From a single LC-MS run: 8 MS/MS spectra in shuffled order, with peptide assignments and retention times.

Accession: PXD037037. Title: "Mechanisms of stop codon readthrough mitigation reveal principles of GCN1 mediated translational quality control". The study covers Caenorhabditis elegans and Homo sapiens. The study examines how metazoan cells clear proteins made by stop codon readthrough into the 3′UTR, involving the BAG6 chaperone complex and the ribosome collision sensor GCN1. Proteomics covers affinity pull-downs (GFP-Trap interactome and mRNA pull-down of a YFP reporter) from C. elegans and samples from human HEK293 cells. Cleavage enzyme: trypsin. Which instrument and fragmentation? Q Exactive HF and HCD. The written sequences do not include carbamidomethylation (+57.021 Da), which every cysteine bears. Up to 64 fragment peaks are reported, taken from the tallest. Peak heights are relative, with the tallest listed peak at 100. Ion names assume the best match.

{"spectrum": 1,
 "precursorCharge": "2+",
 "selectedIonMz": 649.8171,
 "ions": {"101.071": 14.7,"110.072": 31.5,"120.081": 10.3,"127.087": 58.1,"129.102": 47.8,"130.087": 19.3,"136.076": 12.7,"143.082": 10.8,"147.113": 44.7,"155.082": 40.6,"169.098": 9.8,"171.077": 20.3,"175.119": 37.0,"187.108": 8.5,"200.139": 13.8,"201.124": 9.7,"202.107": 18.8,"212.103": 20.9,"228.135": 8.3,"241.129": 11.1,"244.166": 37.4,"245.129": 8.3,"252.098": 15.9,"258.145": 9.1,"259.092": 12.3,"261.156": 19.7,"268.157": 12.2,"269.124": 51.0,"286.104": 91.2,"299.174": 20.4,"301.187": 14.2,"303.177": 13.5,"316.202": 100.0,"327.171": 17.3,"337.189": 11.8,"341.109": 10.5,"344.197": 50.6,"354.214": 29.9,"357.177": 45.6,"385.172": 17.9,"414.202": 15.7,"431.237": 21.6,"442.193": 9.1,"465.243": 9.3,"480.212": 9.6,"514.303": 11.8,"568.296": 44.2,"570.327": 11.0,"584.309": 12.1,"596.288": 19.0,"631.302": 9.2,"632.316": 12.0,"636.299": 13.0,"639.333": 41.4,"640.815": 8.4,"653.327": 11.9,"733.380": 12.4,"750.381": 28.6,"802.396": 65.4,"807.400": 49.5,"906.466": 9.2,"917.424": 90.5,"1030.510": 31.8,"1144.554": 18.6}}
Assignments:
175.12: y1
303.18: y2
431.24: y3
568.30: y4
639.33: y5
802.40: y6
917.42: y7
1030.51: y8
1144.55: y9
155.08: b2
269.12: b3
252.10: b3-NH3
480.21: b5-NH3
127.09: a2
241.13: a3
640.82: parent-H2O^2
101.07: imm Q
110.07: imm H
136.08: imm Y
Best candidate: GPNIDYAHQQR
How sure: 0.99
Elution time: 31.2 minutes

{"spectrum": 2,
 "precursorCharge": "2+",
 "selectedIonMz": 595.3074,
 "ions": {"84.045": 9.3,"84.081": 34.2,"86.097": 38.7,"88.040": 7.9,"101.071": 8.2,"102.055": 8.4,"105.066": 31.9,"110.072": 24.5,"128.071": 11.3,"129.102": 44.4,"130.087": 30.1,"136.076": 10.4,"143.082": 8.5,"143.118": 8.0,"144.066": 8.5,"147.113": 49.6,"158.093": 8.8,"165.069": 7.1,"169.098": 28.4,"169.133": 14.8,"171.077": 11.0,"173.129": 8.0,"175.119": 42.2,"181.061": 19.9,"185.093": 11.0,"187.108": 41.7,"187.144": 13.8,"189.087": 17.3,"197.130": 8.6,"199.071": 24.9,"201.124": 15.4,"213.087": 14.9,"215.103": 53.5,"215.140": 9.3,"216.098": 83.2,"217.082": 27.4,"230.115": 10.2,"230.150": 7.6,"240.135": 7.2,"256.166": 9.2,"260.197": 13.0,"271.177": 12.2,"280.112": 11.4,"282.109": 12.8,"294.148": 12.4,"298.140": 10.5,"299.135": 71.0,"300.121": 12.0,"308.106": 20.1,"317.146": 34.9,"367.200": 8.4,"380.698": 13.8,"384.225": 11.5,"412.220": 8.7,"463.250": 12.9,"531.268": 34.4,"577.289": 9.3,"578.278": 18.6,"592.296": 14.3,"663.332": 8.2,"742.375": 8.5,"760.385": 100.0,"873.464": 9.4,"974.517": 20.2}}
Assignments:
147.11: y1
463.25: y5
592.30: y6
663.33: y7
760.39: y8
380.70: y8^2
873.46: y9
974.52: y10
216.10: b2
317.15: b3
129.10: y1-H2O
130.09: y1-NH3
230.15: y2-H2O
742.38: y8-H2O
199.07: b2-NH3
299.14: b3-H2O
300.12: b3-NH3
412.22: b4-H2O
169.10: PA internal
187.14: TL-CO internal
197.13: TL-H2O internal
215.14: TL internal
230.12: QT internal
298.14: PAE internal
84.05: imm E-H2O
84.08: imm K-NH3
86.10: imm L/I
101.07: imm Q
102.06: imm E
Best candidate: SQTLPAEGSATK
How sure: 0.99
Elution time: 31.4 minutes

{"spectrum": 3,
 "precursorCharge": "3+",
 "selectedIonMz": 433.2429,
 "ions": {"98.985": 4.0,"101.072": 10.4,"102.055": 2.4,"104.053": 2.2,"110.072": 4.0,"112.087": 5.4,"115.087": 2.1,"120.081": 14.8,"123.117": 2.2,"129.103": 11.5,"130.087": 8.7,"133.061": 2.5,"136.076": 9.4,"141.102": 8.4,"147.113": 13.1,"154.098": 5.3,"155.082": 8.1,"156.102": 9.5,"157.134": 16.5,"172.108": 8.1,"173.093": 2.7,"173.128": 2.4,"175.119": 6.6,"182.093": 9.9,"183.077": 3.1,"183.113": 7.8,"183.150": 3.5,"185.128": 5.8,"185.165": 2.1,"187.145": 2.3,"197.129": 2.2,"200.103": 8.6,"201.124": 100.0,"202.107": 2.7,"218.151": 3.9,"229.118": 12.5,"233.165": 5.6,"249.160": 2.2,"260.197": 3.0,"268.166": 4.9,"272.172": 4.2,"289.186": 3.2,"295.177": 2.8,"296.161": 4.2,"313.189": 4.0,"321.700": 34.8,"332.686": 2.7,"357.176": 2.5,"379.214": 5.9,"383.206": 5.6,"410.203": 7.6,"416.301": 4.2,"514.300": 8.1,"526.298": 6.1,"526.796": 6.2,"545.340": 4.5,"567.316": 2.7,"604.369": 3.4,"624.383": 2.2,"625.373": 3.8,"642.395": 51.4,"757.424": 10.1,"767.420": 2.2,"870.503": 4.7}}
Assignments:
147.11: y1
260.20: y2
416.30: y3
545.34: y4
642.40: y5
321.70: y5^2
757.42: y6
379.21: y6^2
870.50: y7
229.12: b2
357.18: b3
129.10: y1-H2O
130.09: y1-NH3
624.38: y5-H2O
625.37: y5-NH3
313.19: y5-NH3^2
526.30: y9-H2O^2
526.80: y9-NH3^2
410.20: b4-H2O
201.12: a2
157.13: AI-CO internal
172.11: QA-CO internal
185.13: AI internal
200.10: QA internal
383.21: PER internal
101.07: imm Q
102.06: imm E
112.09: imm R-NH3
Best candidate: DIQAIDPERLK
How sure: 0.99
Elution time: 82.2 minutes

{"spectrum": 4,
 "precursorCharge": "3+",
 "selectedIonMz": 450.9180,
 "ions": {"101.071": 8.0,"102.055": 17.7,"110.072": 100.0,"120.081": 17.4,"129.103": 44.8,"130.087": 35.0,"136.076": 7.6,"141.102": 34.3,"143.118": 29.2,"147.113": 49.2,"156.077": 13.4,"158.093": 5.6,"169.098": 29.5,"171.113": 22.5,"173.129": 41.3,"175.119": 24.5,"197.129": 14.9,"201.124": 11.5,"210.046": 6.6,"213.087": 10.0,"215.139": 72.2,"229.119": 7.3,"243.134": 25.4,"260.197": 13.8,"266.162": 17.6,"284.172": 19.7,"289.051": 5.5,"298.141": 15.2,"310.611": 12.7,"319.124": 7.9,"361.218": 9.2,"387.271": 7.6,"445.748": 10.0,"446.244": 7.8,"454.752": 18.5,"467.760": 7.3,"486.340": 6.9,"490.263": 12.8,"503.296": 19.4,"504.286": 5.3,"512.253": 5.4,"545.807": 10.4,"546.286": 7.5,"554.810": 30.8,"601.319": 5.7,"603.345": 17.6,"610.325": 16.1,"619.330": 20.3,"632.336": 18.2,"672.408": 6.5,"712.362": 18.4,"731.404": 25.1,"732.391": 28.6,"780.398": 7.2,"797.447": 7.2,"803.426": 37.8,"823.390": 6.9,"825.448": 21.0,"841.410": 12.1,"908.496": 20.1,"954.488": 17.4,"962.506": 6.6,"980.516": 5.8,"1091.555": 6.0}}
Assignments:
147.11: y1
284.17: y2
908.50: y7
454.75: y7^2
504.29: y8^2
554.81: y9^2
619.33: y10^2
243.13: b2
825.45: b7
954.49: b8
129.10: y1-H2O
130.09: y1-NH3
266.16: y2-H2O
445.75: y7-H2O^2
545.81: y9-H2O^2
610.33: y10-H2O^2
215.14: a2
797.45: a7
173.13: TV-CO internal
197.13: VP internal
201.12: TV internal
102.06: imm E
110.07: imm H
Best candidate: LETVPREEIHK
How sure: 0.99
Elution time: 37.8 minutes

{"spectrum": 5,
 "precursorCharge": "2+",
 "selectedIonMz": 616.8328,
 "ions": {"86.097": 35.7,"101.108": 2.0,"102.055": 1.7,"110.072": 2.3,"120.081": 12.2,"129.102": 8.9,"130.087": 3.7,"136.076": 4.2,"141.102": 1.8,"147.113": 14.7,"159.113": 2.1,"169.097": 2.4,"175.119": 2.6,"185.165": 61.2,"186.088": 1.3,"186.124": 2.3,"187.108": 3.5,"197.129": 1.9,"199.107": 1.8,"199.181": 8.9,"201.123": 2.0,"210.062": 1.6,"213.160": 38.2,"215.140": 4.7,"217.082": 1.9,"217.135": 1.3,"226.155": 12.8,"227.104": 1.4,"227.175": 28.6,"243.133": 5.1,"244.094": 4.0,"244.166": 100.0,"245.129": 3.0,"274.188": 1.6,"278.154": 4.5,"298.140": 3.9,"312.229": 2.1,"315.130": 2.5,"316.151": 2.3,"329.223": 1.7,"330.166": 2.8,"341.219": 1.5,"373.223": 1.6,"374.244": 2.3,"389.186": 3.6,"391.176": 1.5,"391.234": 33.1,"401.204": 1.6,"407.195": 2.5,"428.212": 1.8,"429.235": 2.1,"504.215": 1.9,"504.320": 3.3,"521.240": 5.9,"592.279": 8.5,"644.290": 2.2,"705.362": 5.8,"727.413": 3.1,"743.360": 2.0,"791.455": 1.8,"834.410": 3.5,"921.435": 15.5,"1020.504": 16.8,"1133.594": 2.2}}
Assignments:
147.11: y1
278.15: y2
407.20: y3
521.24: y4
592.28: y5
705.36: y6
834.41: y7
921.44: y8
1020.50: y9
1133.59: y10
213.16: b2
312.23: b3
129.10: y1-H2O
130.09: y1-NH3
389.19: y3-H2O
504.22: y4-NH3
185.17: a2
159.11: VS-CO internal
169.10: VS-H2O internal
186.09: AN internal
187.11: VS internal
215.14: EL-CO internal
217.08: SE internal
243.13: EL internal
244.09: NE internal
298.14: VSE-H2O internal
315.13: ANE internal
316.15: VSE internal
330.17: SEL internal
401.20: SELA internal
428.21: ELAN internal
429.24: IVSE internal
86.10: imm L/I
101.11: imm K
102.06: imm E
Best candidate: VIVSELANEMK
How sure: 0.99
Elution time: 102.5 minutes

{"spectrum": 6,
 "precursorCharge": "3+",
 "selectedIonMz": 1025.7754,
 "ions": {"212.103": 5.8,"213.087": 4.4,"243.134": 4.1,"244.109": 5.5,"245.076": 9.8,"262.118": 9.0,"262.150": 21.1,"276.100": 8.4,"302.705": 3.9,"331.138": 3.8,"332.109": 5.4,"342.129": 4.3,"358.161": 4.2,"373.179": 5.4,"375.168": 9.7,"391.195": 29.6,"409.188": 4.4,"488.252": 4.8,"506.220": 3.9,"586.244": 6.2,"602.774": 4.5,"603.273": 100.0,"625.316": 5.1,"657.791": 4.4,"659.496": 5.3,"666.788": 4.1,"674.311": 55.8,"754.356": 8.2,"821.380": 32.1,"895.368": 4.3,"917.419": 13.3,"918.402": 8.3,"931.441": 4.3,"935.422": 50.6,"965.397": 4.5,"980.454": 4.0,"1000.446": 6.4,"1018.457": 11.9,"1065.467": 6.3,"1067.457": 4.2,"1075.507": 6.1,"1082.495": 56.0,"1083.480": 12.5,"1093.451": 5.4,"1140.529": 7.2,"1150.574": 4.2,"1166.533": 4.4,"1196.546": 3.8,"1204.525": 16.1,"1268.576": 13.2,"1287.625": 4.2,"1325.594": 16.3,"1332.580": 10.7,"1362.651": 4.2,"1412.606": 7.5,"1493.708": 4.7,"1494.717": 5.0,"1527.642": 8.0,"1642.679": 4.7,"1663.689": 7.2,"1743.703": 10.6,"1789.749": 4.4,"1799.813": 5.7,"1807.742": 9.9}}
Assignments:
262.15: y2
391.20: y3
506.22: y4
603.27: y5
674.31: y6
821.38: y7
935.42: y8
1082.50: y9
1268.58: y10
1325.59: y11
1412.61: y12
1527.64: y13
1642.68: y14
1743.70: y15
276.10: b2
375.17: b3
488.25: b4
625.32: b5
754.36: b6
917.42: b7
1018.46: b8
1075.51: b9
1204.53: b10
602.77: b10^2
1332.58: b11
666.79: b11^2
1663.69: b14
1807.74: b16
373.18: y3-H2O
586.24: y5-NH3
918.40: y8-NH3
1065.47: y9-NH3
212.10: b2-CH4SO
1000.45: b8-H2O
1140.53: b10-CH4SO
657.79: b11-H2O^2
1789.75: b16-H2O
895.37: b16-H2O^2
213.09: PD internal
244.11: GW internal
245.08: DE internal
262.12: FN internal
331.14: SGW internal
332.11: TDD internal
342.13: PDE internal
409.19: FNF internal
Best candidate: M(ox)QVLHEYTGEQTDDSGWFNFAPDESR
How sure: 0.99
Elution time: 132.0 minutes

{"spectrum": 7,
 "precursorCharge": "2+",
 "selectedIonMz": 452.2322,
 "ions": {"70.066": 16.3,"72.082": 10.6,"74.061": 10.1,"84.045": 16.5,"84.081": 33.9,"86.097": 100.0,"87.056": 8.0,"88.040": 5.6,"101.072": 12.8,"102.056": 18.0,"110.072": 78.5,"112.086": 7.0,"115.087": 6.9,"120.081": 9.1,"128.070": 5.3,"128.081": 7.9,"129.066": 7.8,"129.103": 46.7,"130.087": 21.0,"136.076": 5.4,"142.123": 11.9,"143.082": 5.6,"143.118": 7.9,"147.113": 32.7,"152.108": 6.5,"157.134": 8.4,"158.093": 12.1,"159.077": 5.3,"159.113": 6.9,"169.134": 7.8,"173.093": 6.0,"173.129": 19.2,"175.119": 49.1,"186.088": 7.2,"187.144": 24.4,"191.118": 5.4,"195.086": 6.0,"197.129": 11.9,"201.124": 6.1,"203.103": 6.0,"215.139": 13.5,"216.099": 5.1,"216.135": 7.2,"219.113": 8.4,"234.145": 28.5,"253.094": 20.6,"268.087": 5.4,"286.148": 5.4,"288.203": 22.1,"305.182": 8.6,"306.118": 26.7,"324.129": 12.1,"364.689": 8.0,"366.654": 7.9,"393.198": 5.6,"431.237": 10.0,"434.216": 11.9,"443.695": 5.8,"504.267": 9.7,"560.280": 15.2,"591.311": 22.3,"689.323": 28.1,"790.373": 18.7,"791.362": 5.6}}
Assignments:
175.12: y1
431.24: y3
560.28: y4
689.32: y5
790.37: y6
215.14: b2
158.09: y1-NH3
286.15: y2-NH3
197.13: b2-H2O
187.14: a2
74.06: imm T
84.05: imm E-H2O
86.10: imm L/I
101.07: imm Q
102.06: imm E
112.09: imm R-NH3
Best candidate: LTEEQQR
How sure: 0.99
Elution time: 10.3 minutes

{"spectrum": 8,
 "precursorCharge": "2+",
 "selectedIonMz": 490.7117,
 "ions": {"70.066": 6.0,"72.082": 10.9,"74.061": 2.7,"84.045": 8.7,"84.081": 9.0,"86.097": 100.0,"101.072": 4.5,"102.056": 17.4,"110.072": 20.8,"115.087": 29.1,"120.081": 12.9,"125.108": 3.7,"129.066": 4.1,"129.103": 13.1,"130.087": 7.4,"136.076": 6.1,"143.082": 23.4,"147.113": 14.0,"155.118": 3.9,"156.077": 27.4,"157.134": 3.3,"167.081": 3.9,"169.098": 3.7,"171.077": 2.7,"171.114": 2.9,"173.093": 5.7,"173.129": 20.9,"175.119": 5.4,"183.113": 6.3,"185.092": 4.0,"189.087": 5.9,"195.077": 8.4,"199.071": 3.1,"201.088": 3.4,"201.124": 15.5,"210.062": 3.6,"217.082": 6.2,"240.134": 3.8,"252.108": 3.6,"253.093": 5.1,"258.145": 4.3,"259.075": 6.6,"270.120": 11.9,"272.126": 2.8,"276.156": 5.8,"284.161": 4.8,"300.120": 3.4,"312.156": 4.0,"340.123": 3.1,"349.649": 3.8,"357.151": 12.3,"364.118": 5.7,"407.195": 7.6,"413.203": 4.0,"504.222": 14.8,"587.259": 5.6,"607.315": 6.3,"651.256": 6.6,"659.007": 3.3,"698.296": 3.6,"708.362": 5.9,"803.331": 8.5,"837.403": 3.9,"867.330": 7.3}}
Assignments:
156.08: y1
270.12: y2
357.15: y3
504.22: y4
651.26: y5
867.33: y7
201.12: b2
252.11: y2-H2O
253.09: y2-NH3
340.12: y3-NH3
587.26: y5-CH4SO
803.33: y7-CH4SO
183.11: b2-H2O
312.16: b3-H2O
413.20: b4-CH4SO
173.13: a2
189.09: SE-CO internal
199.07: SE-H2O internal
217.08: SE internal
364.12: SEM(ox) internal
84.05: imm E-H2O
86.10: imm L/I
102.06: imm E
110.07: imm H
120.08: imm F
Best candidate: LSEM(ox)FSNH
How sure: 0.99
Elution time: 37.0 minutes